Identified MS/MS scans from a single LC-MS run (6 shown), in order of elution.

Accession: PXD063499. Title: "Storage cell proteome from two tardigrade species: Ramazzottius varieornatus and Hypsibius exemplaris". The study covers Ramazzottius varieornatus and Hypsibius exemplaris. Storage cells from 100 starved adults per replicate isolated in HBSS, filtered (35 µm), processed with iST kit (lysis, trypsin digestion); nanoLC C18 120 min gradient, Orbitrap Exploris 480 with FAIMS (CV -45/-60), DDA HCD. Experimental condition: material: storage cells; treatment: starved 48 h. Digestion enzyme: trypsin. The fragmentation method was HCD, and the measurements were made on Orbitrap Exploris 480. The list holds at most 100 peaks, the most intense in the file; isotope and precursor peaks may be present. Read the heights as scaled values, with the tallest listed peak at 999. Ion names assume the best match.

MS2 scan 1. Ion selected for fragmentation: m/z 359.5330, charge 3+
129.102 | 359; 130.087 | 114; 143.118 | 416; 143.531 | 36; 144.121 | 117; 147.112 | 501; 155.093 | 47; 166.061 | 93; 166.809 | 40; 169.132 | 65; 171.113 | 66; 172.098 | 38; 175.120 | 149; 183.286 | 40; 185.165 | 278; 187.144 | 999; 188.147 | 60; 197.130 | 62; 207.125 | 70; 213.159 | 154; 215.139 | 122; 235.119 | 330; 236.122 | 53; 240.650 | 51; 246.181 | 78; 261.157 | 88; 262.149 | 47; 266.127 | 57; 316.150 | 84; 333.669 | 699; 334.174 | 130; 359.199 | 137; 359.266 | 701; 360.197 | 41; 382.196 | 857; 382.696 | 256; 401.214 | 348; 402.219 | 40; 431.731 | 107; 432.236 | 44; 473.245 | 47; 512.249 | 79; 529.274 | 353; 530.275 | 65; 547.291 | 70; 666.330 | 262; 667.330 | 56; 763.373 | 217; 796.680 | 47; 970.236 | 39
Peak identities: 175.120 = y(1) +R, 401.214 = y(3) +PE, 529.274 = y(4) +Q, 666.330 = y(5) +H, 333.669 = y(5)^2, 382.196 = y(6)^2 +P, 431.731 = y(7)^2 +V, 215.139 = b(2) +TL, 512.249 = y(4)-17, 197.130 = b(2)-18, 187.144 = a(2), 185.165 = LV-28 internal, 207.125 = PH-28 internal, 213.159 = LV internal, 235.119 = PH internal, 266.127 = HQ internal, 188.147 = a(2) isotope, 236.122 = PH internal isotope, 334.174 = y(5)^2 isotope, 382.696 = y(6)^2 isotope, 402.219 = y(3) isotope, 432.236 = y(7)^2 isotope, 530.275 = y(4) isotope, 667.330 = y(5) isotope
Best candidate: TLVPHQPER, firm
Elemental formula: C47H77N15O14
Explained intensity: 61%
Protein: Vitellogenin (RvY_01318-1, A0A1D1UN12)
Location: 1064-1072
Observed mass: 1075.577 Da

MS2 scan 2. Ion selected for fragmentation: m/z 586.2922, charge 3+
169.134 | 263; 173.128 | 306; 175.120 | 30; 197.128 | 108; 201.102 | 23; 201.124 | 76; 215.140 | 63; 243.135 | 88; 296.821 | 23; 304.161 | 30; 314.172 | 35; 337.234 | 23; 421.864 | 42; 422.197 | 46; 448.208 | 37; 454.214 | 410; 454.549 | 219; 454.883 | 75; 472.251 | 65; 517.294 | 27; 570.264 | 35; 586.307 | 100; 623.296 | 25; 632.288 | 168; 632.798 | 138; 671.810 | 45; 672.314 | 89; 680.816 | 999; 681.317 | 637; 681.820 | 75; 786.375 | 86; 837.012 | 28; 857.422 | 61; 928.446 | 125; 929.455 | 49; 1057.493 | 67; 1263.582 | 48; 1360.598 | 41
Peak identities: 175.120 = y(1) +R, 304.161 = y(2) +E, 570.264 = y(4) +HE, 1263.582 = y(11), 632.288 = y(11)^2, 1360.598 = y(12) +P, 680.816 = y(12)^2, 201.124 = b(2) +TV, 623.296 = y(11)-18^2, 671.810 = y(12)-18^2, 672.314 = y(12)-17^2, 173.128 = a(2), 169.134 = VP-28 internal, 197.128 = VP internal, 681.317 = y(12)^2 isotope, 681.820 = y(12)^2 2nd isotope
Best candidate: TVPVPPGSHSEVHEER, good
Elemental formula: C75H117N23O26
Explained intensity: 62%
Protein: Cytosolic-abundant heat soluble protein 3 (CAHS3, J7M3T1)
Location: 53-68
Observed mass: 1755.855 Da

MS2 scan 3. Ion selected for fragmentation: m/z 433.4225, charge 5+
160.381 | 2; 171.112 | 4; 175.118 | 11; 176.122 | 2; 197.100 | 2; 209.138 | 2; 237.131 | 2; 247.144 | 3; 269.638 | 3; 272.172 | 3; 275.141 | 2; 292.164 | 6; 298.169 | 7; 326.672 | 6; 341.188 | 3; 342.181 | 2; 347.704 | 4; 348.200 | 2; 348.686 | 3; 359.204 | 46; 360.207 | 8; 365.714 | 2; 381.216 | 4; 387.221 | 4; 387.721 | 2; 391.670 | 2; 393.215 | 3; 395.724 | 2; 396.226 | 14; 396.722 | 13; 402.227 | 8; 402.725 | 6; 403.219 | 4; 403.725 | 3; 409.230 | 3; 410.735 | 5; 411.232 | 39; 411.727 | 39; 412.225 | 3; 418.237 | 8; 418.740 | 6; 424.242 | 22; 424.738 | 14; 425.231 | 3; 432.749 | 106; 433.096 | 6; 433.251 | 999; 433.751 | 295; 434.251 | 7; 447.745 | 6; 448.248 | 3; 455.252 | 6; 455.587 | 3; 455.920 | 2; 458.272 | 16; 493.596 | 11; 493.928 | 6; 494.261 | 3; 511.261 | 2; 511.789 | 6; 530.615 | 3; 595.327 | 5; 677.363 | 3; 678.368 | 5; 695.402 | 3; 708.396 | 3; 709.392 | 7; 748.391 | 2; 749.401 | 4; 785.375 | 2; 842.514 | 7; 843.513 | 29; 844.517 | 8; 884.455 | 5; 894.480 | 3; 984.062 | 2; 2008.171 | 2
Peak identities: 175.118 = y(1) +R, 359.204 = y(3) +PS, 458.272 = y(4) +V, 595.327 = y(5) +H, 298.169 = y(5)^2, 347.704 = y(6)^2 +V, 894.480 = y(8) +AE, 447.745 = y(8)^2, 511.789 = y(9)^2 +K, 455.252 = y(13)^3, 493.596 = y(14)^3 +D, 292.164 = b(2) +YK, 342.181 = y(3)-17, 403.219 = y(7)-18^2, 275.141 = b(2)-17, 269.638 = b(4)-18^2, 391.670 = b(6)-18^2, 393.215 = KYT internal, 176.122 = y(1) isotope, 360.207 = y(3) isotope, 403.725 = y(7)-18^2 isotope, 448.248 = y(8)^2 isotope, 455.587 = y(13)^3 isotope, 455.920 = y(13)^3 2nd isotope, 493.928 = y(14)^3 isotope, 494.261 = y(14)^3 2nd isotope
Best candidate: YKYTEDGGNLKAEVHVPSR, firm
Elemental formula: C95H147N27O31
Explained intensity: 9%
Protein: Secretory-abundant heat soluble protein 1 (SAHS1, J7MFT5)
Location: 115-133
Observed mass: 2162.076 Da

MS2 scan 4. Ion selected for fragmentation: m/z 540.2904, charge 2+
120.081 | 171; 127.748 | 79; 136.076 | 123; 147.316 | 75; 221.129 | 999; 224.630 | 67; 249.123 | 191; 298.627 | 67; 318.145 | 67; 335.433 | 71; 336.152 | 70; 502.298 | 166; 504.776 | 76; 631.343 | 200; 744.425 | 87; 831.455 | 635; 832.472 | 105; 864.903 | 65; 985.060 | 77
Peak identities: 502.298 = y(5), 631.343 = y(6) +E, 744.425 = y(7) +L, 831.455 = y(8) +S, 249.123 = b(2) +TF, 336.152 = b(3) +S, 318.145 = b(3)-18, 221.129 = a(2), 120.081 = imm. F
Best candidate: TFSLEAGNLK, good
Elemental formula: C48H78N12O16
Explained intensity: 76%
Protein: Large ribosomal subunit protein eL28 (RvY_07263-1, A0A1D1V1Q4)
Location: 27-36
Observed mass: 1078.566 Da

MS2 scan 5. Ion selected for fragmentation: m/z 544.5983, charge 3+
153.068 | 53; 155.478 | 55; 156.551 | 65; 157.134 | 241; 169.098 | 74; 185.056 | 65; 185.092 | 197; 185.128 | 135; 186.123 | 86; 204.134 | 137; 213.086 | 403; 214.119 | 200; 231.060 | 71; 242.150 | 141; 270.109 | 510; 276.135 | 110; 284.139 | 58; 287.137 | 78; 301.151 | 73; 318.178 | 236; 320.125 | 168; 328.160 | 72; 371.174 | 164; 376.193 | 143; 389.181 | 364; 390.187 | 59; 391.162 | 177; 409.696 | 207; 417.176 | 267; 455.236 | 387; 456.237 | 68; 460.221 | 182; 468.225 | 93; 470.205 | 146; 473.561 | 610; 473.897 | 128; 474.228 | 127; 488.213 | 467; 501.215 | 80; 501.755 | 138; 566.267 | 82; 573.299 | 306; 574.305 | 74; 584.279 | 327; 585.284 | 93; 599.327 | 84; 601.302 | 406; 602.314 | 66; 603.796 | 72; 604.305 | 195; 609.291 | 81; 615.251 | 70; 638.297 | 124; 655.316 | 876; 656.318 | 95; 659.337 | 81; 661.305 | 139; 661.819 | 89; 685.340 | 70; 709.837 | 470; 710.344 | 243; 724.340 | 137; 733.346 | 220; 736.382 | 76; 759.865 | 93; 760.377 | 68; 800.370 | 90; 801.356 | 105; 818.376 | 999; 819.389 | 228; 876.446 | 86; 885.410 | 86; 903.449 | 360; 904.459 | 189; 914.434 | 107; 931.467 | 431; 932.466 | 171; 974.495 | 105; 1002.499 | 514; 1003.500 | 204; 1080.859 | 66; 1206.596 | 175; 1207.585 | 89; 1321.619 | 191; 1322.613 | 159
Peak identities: 204.134 = y(2) +GK, 318.178 = y(3) +N, 455.236 = y(4) +H, 584.279 = y(5) +E, 655.316 = y(6) +A, 328.160 = y(6)^2, 818.376 = y(7) +Y, 409.696 = y(7)^2, 931.467 = y(8) +L, 1002.499 = y(9) +A, 501.755 = y(9)^2, 1206.596 = y(11) +GF, 603.796 = y(11)^2, 1321.619 = y(12) +D, 661.305 = y(12)^2, 709.837 = y(13)^2 +P, 473.561 = y(13)^3, 214.119 = b(3) +GGV, 301.151 = y(3)-17, 566.267 = y(5)-18, 638.297 = y(6)-17, 800.370 = y(7)-18, 801.356 = y(7)-17, 914.434 = y(8)-17, 186.123 = a(3), 157.134 = AL-28 internal, 185.092 = PD-28 internal, 185.128 = AL internal, 213.086 = PD internal, 270.109 = PDG internal, 276.135 = GFA internal, 320.125 = DGF internal, 391.162 = DGFA internal, 417.176 = PDGF internal, 488.213 = PDGFA internal, 601.302 = PDGFAL internal, 456.237 = y(4) isotope, 473.897 = y(13)^3 isotope, 474.228 = y(13)^3 2nd isotope, 585.284 = y(5) isotope, 656.318 = y(6) isotope, 710.344 = y(13)^2 isotope, 932.466 = y(8) isotope, 1003.500 = y(9) isotope, 1322.613 = y(12) isotope
Best candidate: GGVPDGFALYAEHNGK, firm
Elemental formula: C73H106N20O23
Explained intensity: 70%
Protein: Translocon-associated protein subunit delta (RvY_08856-1, A0A1D1VBX7)
Location: 58-73
Observed mass: 1630.773 Da

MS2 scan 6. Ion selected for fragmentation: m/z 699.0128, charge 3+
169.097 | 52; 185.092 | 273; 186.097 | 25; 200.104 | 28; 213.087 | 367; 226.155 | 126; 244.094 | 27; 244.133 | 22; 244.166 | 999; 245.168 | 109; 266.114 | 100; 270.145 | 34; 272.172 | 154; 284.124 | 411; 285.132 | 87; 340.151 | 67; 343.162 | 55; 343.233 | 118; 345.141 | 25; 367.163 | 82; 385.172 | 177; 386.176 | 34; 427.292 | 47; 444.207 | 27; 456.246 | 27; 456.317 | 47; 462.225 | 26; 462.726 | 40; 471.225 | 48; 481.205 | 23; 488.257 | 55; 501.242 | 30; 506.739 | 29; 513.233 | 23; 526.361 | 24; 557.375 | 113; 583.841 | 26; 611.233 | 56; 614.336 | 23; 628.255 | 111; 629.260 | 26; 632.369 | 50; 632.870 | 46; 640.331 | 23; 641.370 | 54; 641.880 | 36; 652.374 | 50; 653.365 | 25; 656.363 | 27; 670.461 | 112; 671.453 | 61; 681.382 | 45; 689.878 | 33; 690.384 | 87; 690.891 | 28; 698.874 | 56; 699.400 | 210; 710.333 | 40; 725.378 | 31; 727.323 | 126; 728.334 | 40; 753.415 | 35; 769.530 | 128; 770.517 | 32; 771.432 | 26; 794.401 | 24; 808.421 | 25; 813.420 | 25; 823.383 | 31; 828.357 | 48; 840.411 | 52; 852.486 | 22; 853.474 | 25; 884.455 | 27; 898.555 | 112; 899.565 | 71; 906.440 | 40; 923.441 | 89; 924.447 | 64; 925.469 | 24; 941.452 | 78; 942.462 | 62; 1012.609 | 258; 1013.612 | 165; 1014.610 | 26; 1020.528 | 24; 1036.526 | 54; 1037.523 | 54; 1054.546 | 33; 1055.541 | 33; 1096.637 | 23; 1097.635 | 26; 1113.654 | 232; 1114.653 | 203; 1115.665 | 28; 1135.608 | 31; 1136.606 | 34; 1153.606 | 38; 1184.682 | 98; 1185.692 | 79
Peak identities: 272.172 = y(2) +PR, 501.242 = y(5) +GGD, 614.336 = y(6) +L, 813.420 = y(8) +AQ, 884.455 = y(9) +A, 285.132 = b(2) +HF, 828.357 = b(7), 941.452 = b(8) +L, 471.225 = b(8)^2, 506.739 = b(9)^2 +A, 923.441 = b(8)-18, 462.225 = b(8)-18^2, 924.447 = b(8)-18 isotope, 942.462 = b(8) isotope
Best candidate: HFTSPEELAAQAAQLGGDPR, good
Elemental formula: C90H139N27O31
Explained intensity: 10%
Protein: Casein kinase substrate phosphoprotein PP28 domain-containing protein (RvY_01564-1, A0A1D1US22)
Location: 36-55
Observed mass: 2094.017 Da
Probably mixed in: DPATNEVITLVPK/2 at m/z 698.89, with 213.087 = b(2), 244.166 = y(2), 284.124 = b(3), 343.233 = y(3), 385.172 = b(4), 456.317 = y(4), 628.255 = b(6), 727.323 = b(7), 840.411 = b(8), 898.555 = y(8), 1012.609 = y(9), 1054.546 = b(10), 1113.654 = y(10), 1153.606 = b(11), 1184.682 = y(11)